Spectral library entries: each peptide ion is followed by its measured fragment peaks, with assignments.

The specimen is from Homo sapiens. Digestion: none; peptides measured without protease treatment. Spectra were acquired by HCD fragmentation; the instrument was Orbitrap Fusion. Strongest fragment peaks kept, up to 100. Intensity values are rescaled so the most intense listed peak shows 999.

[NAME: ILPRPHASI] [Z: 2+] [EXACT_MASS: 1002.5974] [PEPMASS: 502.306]
83.060;19 84.044;46 84.080;113 86.096;980 [immonium L/I]
86.381;31 86.384;24 101.071;32 110.067;19
110.071;388 [immonium H] 113.071;20 115.086;22 118.086;22
120.081;24 129.102;140 132.102;75 [y1] 136.076;22
143.118;45 159.076;34 [AS internal] 159.092;19 166.061;19
169.133;40 173.128;59 173.478;67 173.488;35
177.087;32 185.103;24 187.144;67 194.129;24
195.088;28 195.113;28 199.180;395 [a2] 201.123;21 [y2-H2O]
207.124;41 [PH-CO internal] 209.139;26 212.140;19 212.211;19
215.139;30 219.134;85 [y2] 225.171;29 227.175;167 [b2]
230.642;23 235.119;109 [PH internal] 237.134;50 243.134;27
244.640;37 254.161;140 [PR internal] 266.161;25 270.192;30
280.159;23 299.061;81 300.192;27 306.155;24 [PHA internal]
312.167;70 323.675;31 343.726;36 380.217;54 [y7-H2O^2+]
389.222;294 [y7^2+] 393.243;60 [b7^2+] 394.746;115 415.238;57
427.230;22 [y4] 436.758;48 [b8^2+] 444.742;42 445.711;28
445.764;43 [y8^2+] 458.262;23 460.278;68 480.329;27 [b4]
484.247;23 484.739;21 488.272;84 [PRPH internal] 489.597;19
493.255;47 493.302;22 [precursor-H2O^2+] 496.287;94 524.284;67 [y5]
524.953;20 531.314;31 559.310;57 [PRPHA internal] 565.343;28
577.540;25 591.283;23 618.349;19 646.343;74 [PRPHAS internal]
663.353;25 [y6-NH3] 664.352;97 664.415;174 686.446;43 [a6]
692.409;221 714.442;69 [b6] 757.480;19 [a7] 759.425;51 [y7-H2O]
760.418;27 767.426;29 777.436;999 [y7] 785.477;35 [b7]
787.485;21 788.485;74 826.421;43 890.523;44 [y8]
Confidence: 99%

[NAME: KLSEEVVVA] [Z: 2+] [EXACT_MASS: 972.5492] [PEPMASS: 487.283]
84.044;42 [immonium E-H2O] 84.081;70 [immonium K-NH3] 86.096;856 [immonium L/I] 86.102;10
87.270;11 90.055;45 [y1] 99.092;82 100.076;13
101.071;24 110.071;151 118.086;15 129.066;10
129.102;55 132.102;58 136.076;45 141.113;15
142.097;18 143.118;36 155.093;36 157.134;10
173.128;61 173.482;18 183.149;17 189.123;217 [y2]
195.149;12 197.129;14 199.181;268 201.123;30
212.176;28 213.160;11 221.104;22 225.124;13
227.176;173 229.118;12 237.171;14 249.098;44
249.160;11 266.125;65 267.109;38 269.186;20
288.192;28 [y3] 299.172;20 317.182;11 346.125;25 [SEE internal]
367.271;87 377.157;13 379.209;10 385.219;20
392.708;22 393.224;34 [b7^2+] 395.168;23 409.293;307
412.162;23 419.205;28 421.222;20 423.163;11
426.236;10 427.303;999 430.173;61 435.248;43
442.758;71 [b8^2+] 445.193;11 [SEEV internal] 447.199;29 449.246;36
454.241;53 469.325;44 477.762;18 478.254;10
544.261;21 549.352;20 556.284;19 557.288;19
558.232;61 560.283;10 573.311;12 574.313;17
583.284;27 587.305;27 [b5] 643.323;16 656.345;20
657.350;36 658.374;20 [a6] 660.334;12 671.316;78
684.344;54 685.346;125 686.370;120 [b6] 729.323;15
739.392;11 746.348;292 756.418;54 773.416;60
783.412;21 784.410;127 785.439;340 [b7] 841.435;43
842.428;14 859.432;66 884.509;57 [b8]
Confidence: 95%

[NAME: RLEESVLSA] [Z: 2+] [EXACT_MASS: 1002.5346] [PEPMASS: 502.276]
79.375;25 84.044;112 [immonium E-H2O] 84.081;215 86.096;778 [immonium L/I]
87.055;21 90.055;70 [y1] 91.940;32 101.071;53
102.055;33 [immonium E] 112.087;22 [immonium R-NH3] 118.086;27 129.102;166
131.081;32 132.102;216 143.118;25 157.108;18
159.076;66 [y2-H2O] 173.129;173 [LS-CO internal] 177.087;787 [y2] 183.113;22 [LS-H2O internal]
185.165;25 187.144;31 197.165;54 199.181;22
201.087;30 201.124;162 [LS internal] 203.067;25 215.139;38 [LE-CO internal]
216.098;30 224.176;22 225.171;57 233.150;161
242.187;32 243.134;20 [LE internal] 253.166;22 [b2-NH3] 272.161;46 [y3-H2O]
290.171;99 [y3] 337.260;27 348.688;24 [b6-H2O^2+] 355.271;85
357.693;34 [b6^2+] 382.209;25 [b3-NH3] 388.725;28 399.236;51 [b3]
413.240;19 414.236;179 [b7^2+] 418.158;19 428.233;37
437.238;122 442.303;25 448.746;61 [b8-H2O^2+] 457.751;339 [b8^2+]
483.257;22 484.265;38 484.772;41 485.268;71
493.271;193 [precursor-H2O^2+] 493.779;486 500.282;36 [a4] 511.252;43 [b4-NH3]
528.278;100 [b4] 557.332;65 570.290;45 580.273;19
587.316;105 [a5] 597.300;140 [b5-H2O] 598.292;37 602.363;38
615.310;329 [b5] 626.352;22 632.289;20 643.377;20
644.362;34 650.300;64 656.374;26 661.388;45
668.373;24 669.357;44 676.414;20 684.368;27
686.383;443 [a6] 696.367;32 [b6-H2O] 697.359;20 [b6-NH3] 713.394;43
714.378;844 [b6] 731.405;30 745.373;19 754.409;25
755.392;19 763.384;20 772.420;230 799.467;256 [a7]
802.442;85 827.462;999 [b7] 855.457;44 856.440;22
873.467;225 886.490;21 896.484;31 [b8-H2O] 914.494;44 [b8]
Confidence: 99%